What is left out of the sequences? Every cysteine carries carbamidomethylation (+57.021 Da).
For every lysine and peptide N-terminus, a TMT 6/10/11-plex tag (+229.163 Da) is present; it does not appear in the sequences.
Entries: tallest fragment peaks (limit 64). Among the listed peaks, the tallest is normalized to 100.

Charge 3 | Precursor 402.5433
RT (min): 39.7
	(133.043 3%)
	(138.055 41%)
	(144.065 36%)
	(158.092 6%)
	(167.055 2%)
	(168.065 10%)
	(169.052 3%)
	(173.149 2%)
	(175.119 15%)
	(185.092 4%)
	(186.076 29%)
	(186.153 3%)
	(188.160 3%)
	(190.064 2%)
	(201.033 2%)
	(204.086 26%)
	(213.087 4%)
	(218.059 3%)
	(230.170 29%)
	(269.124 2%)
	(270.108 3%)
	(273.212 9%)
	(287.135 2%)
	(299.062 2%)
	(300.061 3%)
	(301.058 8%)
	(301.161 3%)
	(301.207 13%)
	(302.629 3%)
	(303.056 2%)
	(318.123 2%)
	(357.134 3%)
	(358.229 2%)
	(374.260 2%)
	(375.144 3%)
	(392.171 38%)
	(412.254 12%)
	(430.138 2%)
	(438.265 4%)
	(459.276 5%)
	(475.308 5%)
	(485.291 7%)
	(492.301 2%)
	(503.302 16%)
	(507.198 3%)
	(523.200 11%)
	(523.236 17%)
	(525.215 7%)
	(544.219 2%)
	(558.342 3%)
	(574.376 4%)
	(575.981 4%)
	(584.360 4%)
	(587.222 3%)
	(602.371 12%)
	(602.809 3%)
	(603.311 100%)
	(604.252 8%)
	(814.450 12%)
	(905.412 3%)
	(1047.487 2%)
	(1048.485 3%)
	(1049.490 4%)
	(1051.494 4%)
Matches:
1. ATTVPDGCR (confidence 99%)
Modified residues: only the fixed ones; Calculated monoisotopic mass: 1204.6073 Da; Precursor error: +0.6 ppm; Cleavages seen: 6 of 8; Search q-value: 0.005; Source protein: Retinoic acid-induced protein 3 (GPRC5A, Q8NFJ5); Position in protein: 2-10; Organism: Homo sapiens
Fragment matches: 603.311 precursor^2+ | 392.171 y3 | 230.170 intact tag | 503.302 b3 | 175.119 y1 | 301.207 b1 | 602.371 b4 | 814.450 b6 | 273.212 a1 | 604.252 y5 | 485.291 b3-18 | 158.092 y1-17 | 475.308 a3 | 584.360 b4-18 | 574.376 a4 | 375.144 y3-17 | 587.222 y5-17 | 302.629 y5^2+ | 905.412 y8 | 507.198 y4 | 270.108 internal PDG | 133.043 Imm-C(cam) | 374.260 a2 | 318.123 y2-17 | 430.138 internal PDGC

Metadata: The biological material was derived from Homo sapiens. Sample conditions: run type: fraction series; strain: HaCaT; material: keratinocyte cell line; extract: Jacalin lectin enriched desialylated O-glycopeptides; method: TMT10plex, Orbitrap Fusion, HCD/ETD; mixed conditions: wild type, GALNT1 knockout, GALNT2 knockout, GALNT3 knockout (three clones each); fraction: high pH fraction 2. Enzyme used for proteolysis: trypsin.